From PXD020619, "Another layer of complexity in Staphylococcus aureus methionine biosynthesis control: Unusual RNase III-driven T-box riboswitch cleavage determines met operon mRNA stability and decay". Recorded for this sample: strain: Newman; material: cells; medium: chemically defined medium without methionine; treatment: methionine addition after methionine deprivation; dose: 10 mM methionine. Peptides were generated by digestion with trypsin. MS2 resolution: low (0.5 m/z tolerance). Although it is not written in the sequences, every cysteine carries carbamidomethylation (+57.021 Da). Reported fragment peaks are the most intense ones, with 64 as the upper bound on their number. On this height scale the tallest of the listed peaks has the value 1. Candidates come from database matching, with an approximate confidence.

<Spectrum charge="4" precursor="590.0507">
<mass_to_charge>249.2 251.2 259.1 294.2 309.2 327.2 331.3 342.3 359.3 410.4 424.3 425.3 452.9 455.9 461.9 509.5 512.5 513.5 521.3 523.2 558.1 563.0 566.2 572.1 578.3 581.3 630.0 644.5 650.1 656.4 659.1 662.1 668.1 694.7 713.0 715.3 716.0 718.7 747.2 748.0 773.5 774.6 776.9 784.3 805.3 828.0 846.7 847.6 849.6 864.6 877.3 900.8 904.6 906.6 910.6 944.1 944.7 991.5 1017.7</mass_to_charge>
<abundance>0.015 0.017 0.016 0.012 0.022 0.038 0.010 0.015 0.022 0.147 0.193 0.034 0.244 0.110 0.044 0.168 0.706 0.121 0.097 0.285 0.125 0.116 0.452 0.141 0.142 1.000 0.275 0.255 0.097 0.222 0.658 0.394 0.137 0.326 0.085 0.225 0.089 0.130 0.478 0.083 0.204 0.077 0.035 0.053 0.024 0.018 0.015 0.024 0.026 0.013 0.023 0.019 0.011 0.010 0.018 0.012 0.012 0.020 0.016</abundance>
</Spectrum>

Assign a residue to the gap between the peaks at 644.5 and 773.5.
That is a gap of 129.0, so it matches glutamate (E) (residue mass 129.0).

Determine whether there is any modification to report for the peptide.
The answer is no.

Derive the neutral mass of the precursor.
2356.174 Da, i.e. (m/z − 1.00728) × 4.

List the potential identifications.
EFGHSLGHGIGLEIHEGPMLAR (0.99)

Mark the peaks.
359.3 → y3
455.9 → y8 2+
461.9 → b9 2+
512.5 → y9 2+
558.1 → b5
572.1 → b16 3+
630.0 → y18 3+
644.5 → y6
659.1 → b13-H2O 2+
662.1 → y12 2+
668.1 → b13 2+
694.7 → y20 3+
718.7 → y13 2+
747.2 → y14 2+
773.5 → y7
774.6 → y7 13C
784.3 → b15-H2O 2+
847.6 → b8-H2O
877.3 → b17-H2O 2+